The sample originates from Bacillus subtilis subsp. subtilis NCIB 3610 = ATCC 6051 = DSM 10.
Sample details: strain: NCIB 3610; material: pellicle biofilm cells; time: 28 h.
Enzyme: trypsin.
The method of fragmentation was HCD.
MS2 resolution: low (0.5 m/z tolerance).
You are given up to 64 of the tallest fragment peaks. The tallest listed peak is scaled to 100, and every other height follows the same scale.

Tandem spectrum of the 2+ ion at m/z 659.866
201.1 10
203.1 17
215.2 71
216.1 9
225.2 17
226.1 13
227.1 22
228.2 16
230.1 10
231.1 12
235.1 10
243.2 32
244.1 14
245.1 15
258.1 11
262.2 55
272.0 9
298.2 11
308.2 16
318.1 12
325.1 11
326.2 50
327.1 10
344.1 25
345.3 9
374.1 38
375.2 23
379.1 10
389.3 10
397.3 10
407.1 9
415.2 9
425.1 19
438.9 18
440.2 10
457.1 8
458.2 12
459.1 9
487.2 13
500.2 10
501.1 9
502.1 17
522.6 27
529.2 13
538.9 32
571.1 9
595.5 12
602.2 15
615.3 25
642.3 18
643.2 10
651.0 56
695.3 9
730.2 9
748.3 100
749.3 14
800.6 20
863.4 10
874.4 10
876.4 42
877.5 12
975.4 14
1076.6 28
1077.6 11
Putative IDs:
* ELTVKPEFIDK: 0.99
Modified residues: none; Formula: C61H99N13O19; Calculated mass: 1317.7180 Da; Share of listed intensity explained: 53%; Bond coverage: 6 of 10; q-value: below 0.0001; Source protein: Putative toxin YopC (yopC, O31935); Position in protein: 34-44; Species: Bacillus subtilis; Neutral mass: 1317.717 Da; Stretches of unproven order: P6-I9, D10-K11
Identified fragments:
201.1 10 unknown
203.1 17 unknown
215.2 71 a2
216.1 9 unknown
225.2 17 b2-H2O
226.1 13 unknown
227.1 22 unknown
228.2 16 unknown
230.1 10 unknown
231.1 12 unknown
235.1 10 unknown
243.2 32 b2
244.1 14 unknown
245.1 15 y2-NH3
258.1 11 unknown
262.2 55 y2
272.0 9 unknown
298.2 11 unknown
308.2 16 unknown
318.1 12 unknown
325.1 11 unknown
326.2 50 b3-H2O or y5 2+
327.1 10 unknown
344.1 25 b3
345.3 9 unknown
374.1 38 unknown
375.2 23 unknown
379.1 10 unknown
389.3 10 unknown
397.3 10 unknown
407.1 9 unknown
415.2 9 a4
425.1 19 b4-H2O
438.9 18 y7 2+
440.2 10 unknown
457.1 8 unknown
458.2 12 unknown
459.1 9 unknown
487.2 13 unknown
500.2 10 unknown
501.1 9 unknown
502.1 17 unknown
522.6 27 unknown
529.2 13 unknown
538.9 32 y9 2+
571.1 9 b5
595.5 12 y10 2+
602.2 15 unknown
615.3 25 unknown
642.3 18 unknown
643.2 10 unknown
651.0 56 prec-H2O 2+
695.3 9 unknown
730.2 9 unknown
748.3 100 y6
749.3 14 y6 13C
800.6 20 unknown
863.4 10 unknown
874.4 10 unknown
876.4 42 y7
877.5 12 y7 13C
975.4 14 y8
1076.6 28 y9
1077.6 11 y9 13C